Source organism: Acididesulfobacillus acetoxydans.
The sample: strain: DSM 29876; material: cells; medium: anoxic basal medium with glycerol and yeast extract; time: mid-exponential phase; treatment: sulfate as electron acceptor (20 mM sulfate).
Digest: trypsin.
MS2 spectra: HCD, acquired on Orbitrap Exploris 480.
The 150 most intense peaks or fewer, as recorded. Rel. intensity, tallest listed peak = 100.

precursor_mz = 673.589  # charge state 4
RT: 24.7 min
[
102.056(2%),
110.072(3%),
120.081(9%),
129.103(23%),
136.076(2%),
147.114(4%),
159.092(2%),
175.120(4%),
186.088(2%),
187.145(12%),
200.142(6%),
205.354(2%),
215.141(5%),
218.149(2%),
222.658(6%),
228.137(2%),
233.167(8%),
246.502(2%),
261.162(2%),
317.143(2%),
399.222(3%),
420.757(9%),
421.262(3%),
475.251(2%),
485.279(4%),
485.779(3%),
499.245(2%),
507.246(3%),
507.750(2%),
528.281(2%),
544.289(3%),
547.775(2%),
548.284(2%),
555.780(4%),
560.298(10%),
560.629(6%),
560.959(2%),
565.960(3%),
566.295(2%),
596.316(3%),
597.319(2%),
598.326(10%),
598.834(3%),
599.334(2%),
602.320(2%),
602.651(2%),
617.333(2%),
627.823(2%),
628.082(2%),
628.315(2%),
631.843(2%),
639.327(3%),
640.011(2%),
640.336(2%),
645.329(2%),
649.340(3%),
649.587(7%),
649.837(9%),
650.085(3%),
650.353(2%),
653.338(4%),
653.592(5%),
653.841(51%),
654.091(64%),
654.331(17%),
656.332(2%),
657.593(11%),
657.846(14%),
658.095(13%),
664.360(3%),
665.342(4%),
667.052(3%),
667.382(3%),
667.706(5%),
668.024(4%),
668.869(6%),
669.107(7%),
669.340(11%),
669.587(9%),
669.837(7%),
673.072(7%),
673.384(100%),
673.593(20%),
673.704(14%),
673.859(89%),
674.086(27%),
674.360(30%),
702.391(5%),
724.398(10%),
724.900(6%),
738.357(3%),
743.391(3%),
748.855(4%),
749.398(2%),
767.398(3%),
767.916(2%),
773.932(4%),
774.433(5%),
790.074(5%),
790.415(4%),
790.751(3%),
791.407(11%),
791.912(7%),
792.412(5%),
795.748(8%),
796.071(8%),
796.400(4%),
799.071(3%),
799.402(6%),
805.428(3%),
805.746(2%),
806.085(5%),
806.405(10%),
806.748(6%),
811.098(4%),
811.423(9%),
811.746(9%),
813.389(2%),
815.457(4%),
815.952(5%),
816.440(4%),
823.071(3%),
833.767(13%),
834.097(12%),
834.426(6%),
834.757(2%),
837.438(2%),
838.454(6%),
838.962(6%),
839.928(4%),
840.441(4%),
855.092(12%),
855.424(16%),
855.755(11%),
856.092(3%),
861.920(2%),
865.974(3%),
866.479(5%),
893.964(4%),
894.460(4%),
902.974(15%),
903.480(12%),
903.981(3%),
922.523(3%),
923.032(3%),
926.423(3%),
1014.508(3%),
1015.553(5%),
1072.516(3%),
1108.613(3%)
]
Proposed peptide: KM[Oxidation]GFDRVYPPGTMPEEPIADLRR (85%)
Mods: oxidation on M2; Formula: C118H187N33O35S2; Calculated mass: 2690.3309 Da; Share of listed intensity explained: 23%; Bond coverage: 9 of 22; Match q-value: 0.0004; Source protein: Glutamate mutase sigma subunit (glmS, A0A8S0Y1I9); Protein positions: 113-135; Protein's organism: Acididesulfobacillus acetoxydans; Neutral mass: 2690.327 Da; Order taken from the database: G3-Y8, P10-M13, P14-E15, P17-D20, L21-R22
Annotation: 102.056 immonium E, 120.081 immonium F, 136.076 immonium Y, 175.120 y1, 222.658 y3++, 399.222 y10+++, 420.757 y7++, 421.262 y7++ isotope, 485.279 y8++, 485.779 y8++ isotope, 507.246 b8++, 507.750 b8++ isotope, 555.780 b9++, 560.298 y15+++, 560.629 y15+++ isotope, 560.959 y15+++ 2nd isotope, 598.326 y10++, 657.593 precursor-CH4SO++++, 657.846 precursor-CH4SO++++ isotope, 658.095 precursor-CH4SO++++ 2nd isotope, 669.340 precursor-NH3++++, 669.587 precursor-NH3++++ isotope, 669.837 precursor-NH3++++ 2nd isotope, 673.593 precursor++++, 748.855 b13++, 791.407 y14++, 791.912 y14++ isotope, 792.412 y14++ 2nd isotope, 806.085 y21+++, 839.928 y15++, 855.092 y22+++, 855.424 y22+++ isotope, 855.755 y22+++ 2nd isotope, 856.092 y22+++ 3rd isotope, 861.920 b15++, 926.423 b16++